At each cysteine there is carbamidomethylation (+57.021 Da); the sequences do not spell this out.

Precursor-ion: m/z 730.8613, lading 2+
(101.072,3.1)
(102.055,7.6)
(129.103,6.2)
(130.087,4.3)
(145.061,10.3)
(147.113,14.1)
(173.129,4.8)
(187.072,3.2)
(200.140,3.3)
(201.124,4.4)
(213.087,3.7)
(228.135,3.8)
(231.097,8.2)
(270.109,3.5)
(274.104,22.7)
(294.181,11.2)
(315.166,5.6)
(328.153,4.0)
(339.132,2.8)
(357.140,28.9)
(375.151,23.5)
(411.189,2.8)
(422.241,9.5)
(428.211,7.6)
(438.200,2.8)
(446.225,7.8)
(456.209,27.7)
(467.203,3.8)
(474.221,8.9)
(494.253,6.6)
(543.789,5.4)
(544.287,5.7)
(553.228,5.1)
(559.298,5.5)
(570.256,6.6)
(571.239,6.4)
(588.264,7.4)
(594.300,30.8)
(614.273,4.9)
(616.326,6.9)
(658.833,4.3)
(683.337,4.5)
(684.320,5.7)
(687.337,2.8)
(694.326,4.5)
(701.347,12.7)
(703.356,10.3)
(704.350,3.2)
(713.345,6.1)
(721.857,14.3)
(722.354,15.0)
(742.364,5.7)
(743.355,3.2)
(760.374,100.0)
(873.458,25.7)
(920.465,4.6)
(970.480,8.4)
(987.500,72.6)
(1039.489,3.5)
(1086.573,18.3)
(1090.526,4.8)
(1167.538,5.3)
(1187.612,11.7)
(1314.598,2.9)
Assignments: 147.113 [y1], 294.181 [y2], 422.241 [y3], 559.298 [y4], 616.326 [y5], 703.356 [y6], 760.374 [y7], 873.458 [y8], 987.500 [y9], 494.253 [y9++], 1086.573 [y10], 543.789 [y10++], 1187.612 [y11], 658.833 [y12++], 687.337 [y13++], 145.061 [b2], 274.104 [b3], 375.151 [b4], 474.221 [b5], 588.264 [b6], 701.347 [b7], 1039.489 [b11], 1167.538 [b12], 1314.598 [b13], 129.103 [y1-H2O], 130.087 [y1-NH3], 742.364 [y7-H2O], 743.355 [y7-NH3], 970.480 [y9-NH3], 357.140 [b4-H2O], 456.209 [b5-H2O], 570.256 [b6-H2O], 571.239 [b6-NH3], 683.337 [b7-H2O], 684.320 [b7-NH3], 446.225 [a5], 721.857 [precursor-H2O++], 722.354 [precursor-NH3++], 173.129 [internal TV-CO], 187.072 [internal GE], 200.140 [internal NI-CO], 201.124 [internal TV], 213.087 [internal ET-H2O], 228.135 [internal NI], 231.097 [internal ET], 315.166 [internal TVN], 101.072 [immonium Q], 102.055 [immonium E], 544.287 [y10++ isotope]
Ranked matches:
#1 SGETVNIGSGHQFK (confidence 0.99)
Modified residues: none | Chemical formula: C62H97N19O22 | Calculated mass: 1459.7056 Da | Bonds covered: 13 of 13 | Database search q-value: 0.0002 | Protein match: Fibronectin type-III domain-containing protein (WBGene00107389, A0A8R1UDF7) | Position in protein: 379-392 | Protein's organism: Pristionchus pacificus | Precursor neutral mass: 1459.708 Da

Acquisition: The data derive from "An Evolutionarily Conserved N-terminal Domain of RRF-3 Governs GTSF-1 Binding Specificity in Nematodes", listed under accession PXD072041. Organisms in this study: Caenorhabditis briggsae and Pristionchus pacificus. The proteins underwent trypsin digestion. The measurements used Q Exactive Plus as the mass spectrometer and HCD for fragmentation.